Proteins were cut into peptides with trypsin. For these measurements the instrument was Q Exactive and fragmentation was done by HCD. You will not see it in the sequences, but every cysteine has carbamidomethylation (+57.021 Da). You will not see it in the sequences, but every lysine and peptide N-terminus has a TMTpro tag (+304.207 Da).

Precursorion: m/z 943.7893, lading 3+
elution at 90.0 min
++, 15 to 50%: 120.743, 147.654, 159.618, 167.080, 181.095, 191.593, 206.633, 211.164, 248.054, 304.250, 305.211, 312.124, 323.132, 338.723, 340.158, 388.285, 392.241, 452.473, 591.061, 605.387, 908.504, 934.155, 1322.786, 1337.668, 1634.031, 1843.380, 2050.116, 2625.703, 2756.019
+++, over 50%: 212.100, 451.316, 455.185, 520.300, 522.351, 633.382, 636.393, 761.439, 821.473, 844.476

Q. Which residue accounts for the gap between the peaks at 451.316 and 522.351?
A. A residue mass of 71.037, that of alanine (A), matches the observed gap of 71.035.

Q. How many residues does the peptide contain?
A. The peptide is 19 residues long.

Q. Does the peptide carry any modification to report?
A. Yes, it bears phosphorylation on T5.

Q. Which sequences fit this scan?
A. SQIQT[Phospho]PNPNQDQWSGQNAK
Probability: 99%

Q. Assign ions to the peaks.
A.
633.382	b3
451.316	y1
520.300	b2
522.351	y2
844.476	b5-H3PO4
212.100	internal PN
455.185	internal PNQD
821.473	y5
761.439	b4
636.393	y3
908.504	y6
392.241	b1
340.158	internal PNQ
605.387	a3
1337.668	y9
305.211	whole tag

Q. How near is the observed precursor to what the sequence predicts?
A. The expected m/z is 943.7986, making the error -9.9 ppm.

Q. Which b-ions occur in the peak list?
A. b1, b2, b3 and b4.